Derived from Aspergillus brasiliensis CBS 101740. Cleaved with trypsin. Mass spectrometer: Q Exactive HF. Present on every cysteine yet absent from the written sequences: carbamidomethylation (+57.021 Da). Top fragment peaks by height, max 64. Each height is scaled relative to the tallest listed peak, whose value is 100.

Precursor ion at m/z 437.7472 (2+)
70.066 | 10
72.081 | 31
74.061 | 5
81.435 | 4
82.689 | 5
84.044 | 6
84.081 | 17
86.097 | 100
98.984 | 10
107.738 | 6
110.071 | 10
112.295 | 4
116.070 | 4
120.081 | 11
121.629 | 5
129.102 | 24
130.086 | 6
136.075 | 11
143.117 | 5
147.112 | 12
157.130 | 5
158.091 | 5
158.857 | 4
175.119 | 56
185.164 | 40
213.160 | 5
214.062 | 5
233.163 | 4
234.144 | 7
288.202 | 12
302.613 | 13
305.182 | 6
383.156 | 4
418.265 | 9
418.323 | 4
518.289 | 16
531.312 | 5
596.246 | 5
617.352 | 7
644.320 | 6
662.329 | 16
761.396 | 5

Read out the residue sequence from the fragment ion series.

The precursor sits at m/z 437.7472 with charge 2+, so the neutral mass is 873.480 Da.

Starting from water plus a proton (19.018), the y series reads from the C-terminus:
y1 147.112: +128.094 = K
y2 234.144: +87.032 = S
y3 305.182: +71.038 = A
y4 418.265: +113.083 = L/I
y6 662.329: +244.064 = possibly D + E
y7 761.396: +99.067 = V
From the last y ion to the intact peptide (MH+): 113.09 = L/I

Partial sequence: LV[gap 244.064]LASK. I and L are not distinguished.

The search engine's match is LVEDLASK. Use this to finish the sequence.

244.064: ED, 244.070 by calculation
Whole peptide: calculated 873.481 Da, measured 873.480.

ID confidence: 99%
Fragment matches: 86.097: imm. L/I, 185.164: a_2, 72.081: imm. V, 129.102: y_1-H2O, 84.081: imm. K-NH3, 662.329: y_6, 147.112: y_1, 418.265: y_4, 234.144: y_2, 305.182: y_3, 130.086: y_1-NH3, 84.044: imm. E-H2O, 644.320: y_6-H2O, 213.160: b_2, 761.396: y_7